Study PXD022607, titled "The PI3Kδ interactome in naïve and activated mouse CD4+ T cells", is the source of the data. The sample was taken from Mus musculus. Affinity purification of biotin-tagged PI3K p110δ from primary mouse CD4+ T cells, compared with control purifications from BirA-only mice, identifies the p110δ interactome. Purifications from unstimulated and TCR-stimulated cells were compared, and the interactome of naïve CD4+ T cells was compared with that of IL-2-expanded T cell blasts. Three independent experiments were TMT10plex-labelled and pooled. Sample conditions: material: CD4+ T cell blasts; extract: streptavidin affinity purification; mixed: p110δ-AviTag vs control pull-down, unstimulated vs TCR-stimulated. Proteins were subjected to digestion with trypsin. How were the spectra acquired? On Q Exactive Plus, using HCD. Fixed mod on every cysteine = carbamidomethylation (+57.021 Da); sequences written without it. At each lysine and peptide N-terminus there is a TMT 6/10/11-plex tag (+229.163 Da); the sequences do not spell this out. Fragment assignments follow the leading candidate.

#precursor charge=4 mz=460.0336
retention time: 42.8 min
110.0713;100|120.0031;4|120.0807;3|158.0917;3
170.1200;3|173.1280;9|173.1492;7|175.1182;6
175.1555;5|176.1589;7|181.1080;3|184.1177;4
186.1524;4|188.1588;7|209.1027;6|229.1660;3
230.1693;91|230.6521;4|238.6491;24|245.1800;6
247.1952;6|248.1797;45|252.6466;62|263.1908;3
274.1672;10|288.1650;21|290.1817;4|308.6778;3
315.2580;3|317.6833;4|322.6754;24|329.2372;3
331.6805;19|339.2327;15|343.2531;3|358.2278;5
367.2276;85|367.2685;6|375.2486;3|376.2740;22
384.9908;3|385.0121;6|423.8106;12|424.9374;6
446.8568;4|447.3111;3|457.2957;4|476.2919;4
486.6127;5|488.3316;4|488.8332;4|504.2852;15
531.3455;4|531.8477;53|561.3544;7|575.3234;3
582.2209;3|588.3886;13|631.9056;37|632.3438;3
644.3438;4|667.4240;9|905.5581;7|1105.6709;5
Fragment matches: 110.0713 = immonium H; 230.1693 = whole tag; 367.2276 = b1; 252.6466 = b2(2+); 531.8477 = y5(2+); 631.9056 = y7(2+); 322.6754 = b4-H2O(2+); 376.2740 = y1; 288.1650 = b3(2+); 331.6805 = b4(2+); 504.2852 = b2; 339.2327 = a1; 588.3886 = y6(2+); 423.8106 = y3(2+); 667.4240 = y8(2+); 367.2685 = y2(2+); 245.1800 = y2(3+); 209.1027 = internal HA; 488.8332 = y4(2+) M+1; 184.1177 = b1(2+); 476.2919 = a2; 644.3438 = b4-H2O; 488.3316 = y4(2+); 575.3234 = b3; 181.1080 = internal HA-CO
Assignment: HHASISELKK
Conf.: confident, 99%
Lower-ranked matches: none
Modifications: only the fixed ones; Mass error: -7.4 ppm; Share of listed intensity explained: 72%; Bonds covered: 9 of 9; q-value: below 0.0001; Protein: Protein 4.1 (Epb41, P48193); Protein positions: 675-684; Residues the ladder does not order: none